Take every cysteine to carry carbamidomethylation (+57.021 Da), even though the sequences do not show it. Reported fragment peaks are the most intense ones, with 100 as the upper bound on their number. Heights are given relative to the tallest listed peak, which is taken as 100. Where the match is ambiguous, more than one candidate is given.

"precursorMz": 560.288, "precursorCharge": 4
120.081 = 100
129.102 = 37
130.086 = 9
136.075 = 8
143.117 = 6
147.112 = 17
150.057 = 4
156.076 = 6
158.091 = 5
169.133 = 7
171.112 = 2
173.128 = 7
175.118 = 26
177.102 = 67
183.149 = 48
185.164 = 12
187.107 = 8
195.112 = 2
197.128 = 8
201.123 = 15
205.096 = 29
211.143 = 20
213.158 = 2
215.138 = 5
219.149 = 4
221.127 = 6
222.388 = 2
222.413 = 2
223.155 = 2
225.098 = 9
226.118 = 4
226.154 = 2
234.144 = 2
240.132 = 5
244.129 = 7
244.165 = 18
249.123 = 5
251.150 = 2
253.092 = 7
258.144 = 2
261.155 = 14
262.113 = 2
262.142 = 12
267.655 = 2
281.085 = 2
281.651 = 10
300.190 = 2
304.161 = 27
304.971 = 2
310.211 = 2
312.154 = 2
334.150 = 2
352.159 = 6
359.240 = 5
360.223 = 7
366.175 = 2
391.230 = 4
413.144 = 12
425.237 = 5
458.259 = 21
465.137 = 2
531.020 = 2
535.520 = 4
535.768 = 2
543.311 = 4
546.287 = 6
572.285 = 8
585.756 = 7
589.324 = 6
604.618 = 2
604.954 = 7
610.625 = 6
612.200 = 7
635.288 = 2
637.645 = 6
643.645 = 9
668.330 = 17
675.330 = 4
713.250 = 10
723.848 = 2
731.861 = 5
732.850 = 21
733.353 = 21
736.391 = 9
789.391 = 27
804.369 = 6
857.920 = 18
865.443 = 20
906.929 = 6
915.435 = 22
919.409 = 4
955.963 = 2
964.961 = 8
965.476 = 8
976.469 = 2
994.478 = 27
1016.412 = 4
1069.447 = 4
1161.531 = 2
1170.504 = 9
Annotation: 120.081 is imm(F), 158.091 is y(1)-NH3, 169.133 is a(2), 175.118 is y(1), 197.128 is b(2), 304.161 is y(2), 310.211 is b(3), 352.159 is int(VN(+0.98)H), 366.175 is int(N(+0.98)HL), 425.237 is int(PIVN(+0.98)), 535.520 is y(17)⁴⁺, 535.768 is y(17)⁴⁺ iso1, 546.287 is y(4), 572.285 is y(13)³⁺, 610.625 is y(14)³⁺, 643.645 is y(15)³⁺, 668.330 is y(10)²⁺, 675.330 is y(5), 723.848 is y(11)-H2O²⁺, 732.850 is y(11)²⁺, 733.353 is y(11)²⁺ iso1, 789.391 is y(12)²⁺, 804.369 is y(6), 857.920 is y(13)²⁺, 906.929 is y(14)-NH3²⁺, 915.435 is y(14)²⁺, 955.963 is y(15)-H2O²⁺, 964.961 is y(15)²⁺
ID: VPIVN(+0.98)HLEFLRDEELEER
ID confidence: confident, 98%
Mods: deamidation on N5; Monoisotopic mass: 2237.1328 Da; Matched intensity: 37%; Protein match: E3 ubiquitin-protein ligase HUWE1 (Huwe1, Q7TMY8); Protein positions: 2672-2689; Observed mass: 2237.123 Da

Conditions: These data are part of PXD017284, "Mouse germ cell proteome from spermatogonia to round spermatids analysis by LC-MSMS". Source organism: Mus musculus. Sample conditions: material: male germ cells; fraction: fraction 1. Cleaved with trypsin. Spectra from Q Exactive HF, fragmentation method HCD.